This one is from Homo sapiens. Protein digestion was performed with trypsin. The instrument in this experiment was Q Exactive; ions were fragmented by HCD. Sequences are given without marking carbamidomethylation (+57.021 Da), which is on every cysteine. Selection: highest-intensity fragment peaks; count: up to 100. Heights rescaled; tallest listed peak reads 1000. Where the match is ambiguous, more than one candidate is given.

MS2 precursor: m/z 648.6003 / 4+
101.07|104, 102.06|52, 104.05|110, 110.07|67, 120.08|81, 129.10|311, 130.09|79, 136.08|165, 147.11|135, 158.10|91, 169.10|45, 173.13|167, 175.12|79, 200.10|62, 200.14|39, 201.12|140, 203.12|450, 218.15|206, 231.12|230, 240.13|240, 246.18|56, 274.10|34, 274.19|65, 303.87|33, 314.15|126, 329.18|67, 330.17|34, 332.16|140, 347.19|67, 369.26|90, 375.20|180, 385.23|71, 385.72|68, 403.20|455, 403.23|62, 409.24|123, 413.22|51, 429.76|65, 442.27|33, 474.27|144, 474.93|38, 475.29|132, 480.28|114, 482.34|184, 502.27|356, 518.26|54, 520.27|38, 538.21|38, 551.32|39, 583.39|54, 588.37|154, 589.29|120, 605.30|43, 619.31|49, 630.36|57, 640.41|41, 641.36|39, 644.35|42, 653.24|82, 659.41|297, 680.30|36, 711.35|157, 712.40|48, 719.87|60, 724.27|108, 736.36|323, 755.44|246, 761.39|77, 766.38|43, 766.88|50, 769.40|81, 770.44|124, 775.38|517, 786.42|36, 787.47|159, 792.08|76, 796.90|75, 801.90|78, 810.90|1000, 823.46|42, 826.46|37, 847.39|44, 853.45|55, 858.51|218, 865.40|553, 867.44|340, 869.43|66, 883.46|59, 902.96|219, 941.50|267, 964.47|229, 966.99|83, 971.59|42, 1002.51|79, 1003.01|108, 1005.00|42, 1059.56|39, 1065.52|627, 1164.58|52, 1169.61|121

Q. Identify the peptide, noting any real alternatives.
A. RIVITGDADIDHDQALAQAIKEAK
Probability: 0.99

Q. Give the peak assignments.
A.
- 101.07: Imm-Q
- 102.06: Imm-E
- 110.07: Imm-H
- 129.10: y1-H2O
- 130.09: y1-NH3
- 147.11: y1
- 200.10: int(QA)
- 200.14: y2-H2O
- 201.12: y2-NH3
- 218.15: y2
- 274.10: int(TGD)
- 329.18: y3-H2O
- 330.17: y3-NH3
- 347.19: y3
- 369.26: b3
- 385.23: y7-H2O++
- 385.72: y7-NH3++
- 429.76: y8++
- 442.27: int(AIKE)
- 474.93: y13+++
- 475.29: y4
- 482.34: b4
- 583.39: b5
- 588.37: y5
- 640.41: b6
- 644.35: precursor-NH3++++
- 659.41: y6
- 711.35: b13++
- 755.44: b7
- 766.38: b14-H2O++
- 766.88: b14-H2O++ isotope
- 769.40: y14++
- 770.44: y7-NH3
- 775.38: b14++
- 787.47: y7
- 792.08: b22+++
- 801.90: b15-H2O++
- 810.90: b15++
- 858.51: y8
- 867.44: b16++
- 883.46: y16++
- 902.96: b17++
- 941.50: b9
- 966.99: b18++
- 971.59: y9
- 1002.51: b19++
- 1003.01: b19++ isotope
- 1005.00: y19++
- 1169.61: b11
Likely interfering peptide: MVTVEFADEVR, charge 2, m/z 648.32; its peaks: y1 175.12, b2 231.12, y2 274.19, b3 332.16, y3 403.23, y4 518.26, y5 589.29, y6 736.36, y7 865.40, y8 964.47, y9 1065.52, y10 1164.58